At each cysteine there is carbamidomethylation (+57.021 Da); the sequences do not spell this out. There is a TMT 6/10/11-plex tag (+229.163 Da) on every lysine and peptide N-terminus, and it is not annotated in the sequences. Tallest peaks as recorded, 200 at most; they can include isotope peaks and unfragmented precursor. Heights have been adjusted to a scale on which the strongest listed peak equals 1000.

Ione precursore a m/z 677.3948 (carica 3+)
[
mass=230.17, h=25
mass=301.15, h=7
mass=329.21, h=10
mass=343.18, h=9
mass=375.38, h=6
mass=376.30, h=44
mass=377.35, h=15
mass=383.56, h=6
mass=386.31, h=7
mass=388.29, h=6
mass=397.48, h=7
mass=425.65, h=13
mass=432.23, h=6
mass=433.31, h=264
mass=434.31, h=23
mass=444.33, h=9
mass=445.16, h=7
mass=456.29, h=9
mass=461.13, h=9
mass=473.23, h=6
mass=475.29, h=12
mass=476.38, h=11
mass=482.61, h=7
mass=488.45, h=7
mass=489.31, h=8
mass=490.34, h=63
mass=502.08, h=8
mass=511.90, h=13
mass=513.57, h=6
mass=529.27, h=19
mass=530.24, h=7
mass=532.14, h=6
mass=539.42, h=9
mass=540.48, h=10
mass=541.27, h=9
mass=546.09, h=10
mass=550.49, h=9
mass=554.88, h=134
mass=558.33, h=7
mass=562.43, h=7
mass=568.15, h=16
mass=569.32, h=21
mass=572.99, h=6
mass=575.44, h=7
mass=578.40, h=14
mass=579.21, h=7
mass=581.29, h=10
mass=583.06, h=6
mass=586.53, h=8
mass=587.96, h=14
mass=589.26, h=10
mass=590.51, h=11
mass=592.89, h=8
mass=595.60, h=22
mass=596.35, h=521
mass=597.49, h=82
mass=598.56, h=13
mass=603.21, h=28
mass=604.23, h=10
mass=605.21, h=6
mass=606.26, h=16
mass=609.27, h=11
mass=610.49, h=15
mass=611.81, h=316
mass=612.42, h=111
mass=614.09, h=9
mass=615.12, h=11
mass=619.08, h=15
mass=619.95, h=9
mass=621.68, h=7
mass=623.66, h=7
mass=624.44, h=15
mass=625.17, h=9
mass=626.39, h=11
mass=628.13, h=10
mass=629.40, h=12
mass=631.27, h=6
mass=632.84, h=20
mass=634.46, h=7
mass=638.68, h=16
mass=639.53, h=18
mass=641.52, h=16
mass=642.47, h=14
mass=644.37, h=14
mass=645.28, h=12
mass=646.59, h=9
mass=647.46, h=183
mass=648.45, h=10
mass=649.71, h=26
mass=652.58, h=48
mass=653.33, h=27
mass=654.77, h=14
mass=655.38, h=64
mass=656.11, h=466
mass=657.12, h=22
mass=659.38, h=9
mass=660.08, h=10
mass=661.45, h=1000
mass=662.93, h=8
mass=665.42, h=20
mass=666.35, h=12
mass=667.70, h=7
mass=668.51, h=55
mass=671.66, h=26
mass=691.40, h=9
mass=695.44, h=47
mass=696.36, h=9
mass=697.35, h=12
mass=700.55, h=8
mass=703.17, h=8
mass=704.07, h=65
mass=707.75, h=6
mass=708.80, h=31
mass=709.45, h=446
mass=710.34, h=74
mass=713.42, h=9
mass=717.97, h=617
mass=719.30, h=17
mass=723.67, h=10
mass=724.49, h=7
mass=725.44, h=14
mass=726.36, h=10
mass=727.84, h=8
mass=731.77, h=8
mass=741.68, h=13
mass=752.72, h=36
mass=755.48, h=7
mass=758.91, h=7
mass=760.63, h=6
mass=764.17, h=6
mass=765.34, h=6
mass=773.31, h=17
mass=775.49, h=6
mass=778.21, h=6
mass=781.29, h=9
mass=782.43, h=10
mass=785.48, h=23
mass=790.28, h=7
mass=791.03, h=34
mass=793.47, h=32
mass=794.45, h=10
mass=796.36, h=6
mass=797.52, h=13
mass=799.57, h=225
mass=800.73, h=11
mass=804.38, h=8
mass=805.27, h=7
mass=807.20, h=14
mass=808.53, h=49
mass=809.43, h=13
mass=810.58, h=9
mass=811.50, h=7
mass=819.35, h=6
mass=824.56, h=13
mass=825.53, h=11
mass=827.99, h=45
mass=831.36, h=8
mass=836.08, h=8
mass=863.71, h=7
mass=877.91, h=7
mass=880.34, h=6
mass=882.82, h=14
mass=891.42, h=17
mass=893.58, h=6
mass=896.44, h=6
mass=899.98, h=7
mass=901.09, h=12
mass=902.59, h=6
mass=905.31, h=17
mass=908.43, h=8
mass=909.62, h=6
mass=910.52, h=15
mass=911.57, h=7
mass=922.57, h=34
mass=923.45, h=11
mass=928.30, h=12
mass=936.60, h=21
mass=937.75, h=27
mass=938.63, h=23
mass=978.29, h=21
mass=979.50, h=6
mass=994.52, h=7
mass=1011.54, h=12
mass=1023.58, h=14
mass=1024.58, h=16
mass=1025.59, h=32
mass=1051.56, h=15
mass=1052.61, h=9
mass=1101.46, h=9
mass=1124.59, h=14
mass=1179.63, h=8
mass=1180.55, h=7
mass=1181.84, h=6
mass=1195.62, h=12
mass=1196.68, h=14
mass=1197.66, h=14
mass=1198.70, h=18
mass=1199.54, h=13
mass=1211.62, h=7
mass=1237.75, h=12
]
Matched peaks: 376.30 -> y(1), 377.35 -> y(1) iso1, 433.31 -> y(2), 434.31 -> y(2) iso1, 490.34 -> b(7)²⁺, 554.88 -> b(8)²⁺, 569.32 -> b(3), 596.35 -> y(3), 597.49 -> y(3) iso1, 611.81 -> b(9)²⁺, 661.45 -> b(10)²⁺, 709.45 -> y(4), 710.34 -> y(4) iso1, 717.97 -> b(11)²⁺, 793.47 -> b(5), 794.45 -> b(5) iso1, 799.57 -> b(12)²⁺, 808.53 -> y(5), 809.43 -> y(5) iso1, 827.99 -> b(13)²⁺, 922.57 -> y(6), 923.45 -> y(6) iso1
Assignment: ILLSHGEENVIYGK
Match probability: 99%
Modifications: only the fixed ones
Calculated monoisotopic mass: 2029.1614 Da
Precursor error: +0.6 ppm
Matched intensity: 57%
Bonds covered: 9 of 13
From protein: Caspase-7 (CASP7, P55210)
Residues whose order the peaks leave open: I1-L3, S4-H5, G6-E7

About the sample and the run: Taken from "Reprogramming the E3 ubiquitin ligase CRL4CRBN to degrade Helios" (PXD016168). The sample under study is from Homo sapiens. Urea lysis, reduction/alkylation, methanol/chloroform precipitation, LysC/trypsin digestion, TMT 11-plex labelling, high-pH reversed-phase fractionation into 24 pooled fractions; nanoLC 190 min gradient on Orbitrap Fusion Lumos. Conditions of this sample: run type: fraction series; strain: Jurkat; material: cells; health: T-cell acute lymphoblastic leukemia cell line; time: 4 hours; tmt channels: vehicle (DMSO) x3, ALV1 1 µM, ALV2 1 µM; fraction: 2. Peptides were generated by digestion with trypsin. Instrument and fragmentation method: Orbitrap Fusion Lumos, CID. Fragment masses are of low resolution, good to about 0.5 m/z.